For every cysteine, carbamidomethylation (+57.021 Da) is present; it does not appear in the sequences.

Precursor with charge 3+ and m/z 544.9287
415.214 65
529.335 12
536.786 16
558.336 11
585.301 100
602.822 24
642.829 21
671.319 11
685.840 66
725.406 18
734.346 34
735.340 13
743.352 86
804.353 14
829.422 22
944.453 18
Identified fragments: y6 (829.42); y6(2+) (415.21); y7 (944.45); y9(2+) (585.30); y11(2+) (685.84); y12(2+) (743.35); b7 (804.35); y12-18(2+) (734.35); b6-18 (671.32)
Likeliest peptide: FDSNPKDFRDTYK
Estimated confidence: fairly high
PTMs: none
Chemical formula: C73H105N19O24
Error: +3.8 ppm
Bond coverage: 5 of 12
Measured neutral mass: 1631.764 Da

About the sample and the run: The analysed material came from Arabidopsis thaliana. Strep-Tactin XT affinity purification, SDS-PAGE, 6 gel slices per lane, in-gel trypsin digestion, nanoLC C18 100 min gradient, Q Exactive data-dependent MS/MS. The sample: material: rosette leaf, StrepTactin affinity eluate. The sample was digested using trypsin. Instrument = Q Exactive.